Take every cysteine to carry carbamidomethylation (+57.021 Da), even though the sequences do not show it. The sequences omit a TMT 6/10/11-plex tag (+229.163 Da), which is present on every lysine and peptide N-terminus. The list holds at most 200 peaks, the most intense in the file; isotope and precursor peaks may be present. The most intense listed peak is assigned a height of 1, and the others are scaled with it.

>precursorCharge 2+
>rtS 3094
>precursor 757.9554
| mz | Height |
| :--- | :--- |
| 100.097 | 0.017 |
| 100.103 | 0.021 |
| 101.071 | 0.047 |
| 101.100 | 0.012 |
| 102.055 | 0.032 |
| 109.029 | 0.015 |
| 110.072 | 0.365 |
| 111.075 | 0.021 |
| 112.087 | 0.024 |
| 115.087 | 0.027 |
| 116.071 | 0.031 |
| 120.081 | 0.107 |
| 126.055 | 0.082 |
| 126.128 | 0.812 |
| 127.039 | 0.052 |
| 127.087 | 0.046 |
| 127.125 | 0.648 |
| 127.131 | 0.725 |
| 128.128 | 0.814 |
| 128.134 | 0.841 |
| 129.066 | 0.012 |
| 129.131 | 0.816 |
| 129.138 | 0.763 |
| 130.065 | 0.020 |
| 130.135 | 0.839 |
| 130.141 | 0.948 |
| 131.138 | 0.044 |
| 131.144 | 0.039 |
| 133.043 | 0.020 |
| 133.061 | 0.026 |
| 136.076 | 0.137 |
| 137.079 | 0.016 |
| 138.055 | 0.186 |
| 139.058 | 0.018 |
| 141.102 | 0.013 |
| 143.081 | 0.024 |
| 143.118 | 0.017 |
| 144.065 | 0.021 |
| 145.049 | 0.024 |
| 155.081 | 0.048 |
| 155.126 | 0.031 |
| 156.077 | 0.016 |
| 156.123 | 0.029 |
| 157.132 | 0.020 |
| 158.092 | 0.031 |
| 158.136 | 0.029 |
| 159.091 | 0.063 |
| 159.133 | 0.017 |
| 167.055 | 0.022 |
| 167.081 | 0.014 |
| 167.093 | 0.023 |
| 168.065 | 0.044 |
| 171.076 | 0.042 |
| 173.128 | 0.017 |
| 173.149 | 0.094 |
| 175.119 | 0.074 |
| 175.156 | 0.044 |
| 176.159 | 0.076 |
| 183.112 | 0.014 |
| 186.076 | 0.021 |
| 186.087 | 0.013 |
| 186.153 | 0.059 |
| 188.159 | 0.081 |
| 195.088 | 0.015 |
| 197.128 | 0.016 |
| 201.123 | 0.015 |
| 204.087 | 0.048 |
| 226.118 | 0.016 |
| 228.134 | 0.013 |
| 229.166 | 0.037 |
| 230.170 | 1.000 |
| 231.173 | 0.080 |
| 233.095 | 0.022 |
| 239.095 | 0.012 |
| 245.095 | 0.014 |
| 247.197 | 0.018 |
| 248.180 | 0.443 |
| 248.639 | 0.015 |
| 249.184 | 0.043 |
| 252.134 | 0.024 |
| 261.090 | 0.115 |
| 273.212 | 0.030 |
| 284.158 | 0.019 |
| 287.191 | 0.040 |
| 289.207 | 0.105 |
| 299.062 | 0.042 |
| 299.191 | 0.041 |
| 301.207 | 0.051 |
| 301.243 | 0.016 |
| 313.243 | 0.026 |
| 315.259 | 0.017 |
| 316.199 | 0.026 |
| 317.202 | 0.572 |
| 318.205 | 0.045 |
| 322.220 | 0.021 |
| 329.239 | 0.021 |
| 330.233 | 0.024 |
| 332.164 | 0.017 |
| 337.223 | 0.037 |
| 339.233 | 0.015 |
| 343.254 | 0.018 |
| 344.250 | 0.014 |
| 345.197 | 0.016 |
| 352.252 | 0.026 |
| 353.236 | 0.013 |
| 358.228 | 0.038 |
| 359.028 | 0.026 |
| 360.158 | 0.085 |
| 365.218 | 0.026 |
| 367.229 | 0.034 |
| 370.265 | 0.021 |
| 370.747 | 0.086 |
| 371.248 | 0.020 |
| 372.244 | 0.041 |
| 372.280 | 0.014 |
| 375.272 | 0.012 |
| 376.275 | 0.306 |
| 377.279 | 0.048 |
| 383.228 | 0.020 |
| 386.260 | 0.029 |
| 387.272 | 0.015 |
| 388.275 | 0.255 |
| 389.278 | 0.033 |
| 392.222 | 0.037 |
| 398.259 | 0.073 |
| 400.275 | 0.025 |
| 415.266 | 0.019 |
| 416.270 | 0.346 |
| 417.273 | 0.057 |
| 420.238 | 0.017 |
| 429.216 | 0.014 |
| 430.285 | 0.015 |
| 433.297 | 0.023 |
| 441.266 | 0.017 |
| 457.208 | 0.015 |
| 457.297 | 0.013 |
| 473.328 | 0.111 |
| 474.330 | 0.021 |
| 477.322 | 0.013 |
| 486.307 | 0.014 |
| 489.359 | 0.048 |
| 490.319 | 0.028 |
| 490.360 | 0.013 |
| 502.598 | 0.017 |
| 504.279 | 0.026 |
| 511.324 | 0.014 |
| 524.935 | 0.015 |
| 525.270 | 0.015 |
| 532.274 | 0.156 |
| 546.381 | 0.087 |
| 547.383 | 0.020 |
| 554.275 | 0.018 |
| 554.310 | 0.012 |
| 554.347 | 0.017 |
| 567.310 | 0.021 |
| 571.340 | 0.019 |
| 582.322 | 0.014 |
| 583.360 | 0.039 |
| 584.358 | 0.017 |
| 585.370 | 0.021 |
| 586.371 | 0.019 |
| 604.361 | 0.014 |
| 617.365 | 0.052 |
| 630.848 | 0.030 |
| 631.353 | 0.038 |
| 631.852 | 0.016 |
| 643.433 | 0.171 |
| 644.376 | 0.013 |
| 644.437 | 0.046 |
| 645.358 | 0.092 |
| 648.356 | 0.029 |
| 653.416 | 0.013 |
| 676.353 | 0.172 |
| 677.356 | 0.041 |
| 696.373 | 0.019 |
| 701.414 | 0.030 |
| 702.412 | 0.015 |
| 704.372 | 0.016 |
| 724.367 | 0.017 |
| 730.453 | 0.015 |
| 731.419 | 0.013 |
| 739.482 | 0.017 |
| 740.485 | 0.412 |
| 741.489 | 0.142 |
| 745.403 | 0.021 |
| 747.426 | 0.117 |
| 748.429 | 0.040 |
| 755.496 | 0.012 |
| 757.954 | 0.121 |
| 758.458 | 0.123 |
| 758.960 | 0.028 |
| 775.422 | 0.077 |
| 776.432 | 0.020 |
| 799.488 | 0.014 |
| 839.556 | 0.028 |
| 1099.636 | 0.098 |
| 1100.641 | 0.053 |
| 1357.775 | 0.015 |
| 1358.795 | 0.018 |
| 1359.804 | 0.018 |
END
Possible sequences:
  SVP(ox)M(ox)VPPGIK - 90%
Modified residues: oxidation on P3 and oxidation on M4 | Monoisotopic mass: 1513.8944 Da | Intensity explained: 70% | Cleavages seen: 8 of 9 | Species: Homo sapiens | Residues the ladder does not order: P3-M4
Labelled peaks: y1 376.275; y2 489.359; y3 546.381; y4 643.433; y5 740.485; y5^2 370.747; y6 839.556; y8 1099.636; b1 317.202; b2 416.270; b4 676.353; b5 775.422; b2-H2O 398.259; a1 289.207; a2 388.275; a4 648.356; a5 747.426; precursor^2 757.954; PPG internal 252.134; VP(ox)M(ox) internal 360.158; PPGI internal 365.218; P(ox)M(ox)VP internal 457.208; intact tag 230.170; reporter ion 126.128; reporter ion 127.125; reporter ion 127.131; reporter ion 128.128; reporter ion 128.134; reporter ion 129.131; reporter ion 129.138; reporter ion 130.135; reporter ion 130.141; reporter ion 131.138; reporter ion 131.144; intact tag 13C 231.173; b1 13C 318.205; y5^2 13C 371.248; y1 13C 377.279; a2 13C 389.278; b2 13C 417.273; y2 13C 490.360; y3 13C 547.383; y4 13C 644.437; b4 13C 677.356; y5 13C 741.489; a5 13C 748.429; precursor^2 13C 758.458; precursor^2 13C2 758.960; b5 13C 776.432; y8 13C 1100.641

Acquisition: The sample analysed here came from Homo sapiens. The sample: run type: fraction series; material: corneal stroma tissue (surgical lenticule); clinical group: myopia; tmt channels: low myopia (3 pools) and high myopia (3 pools); fraction: fraction 14. The enzyme used for digestion was trypsin. MS2 spectra: HCD, acquired on Q Exactive.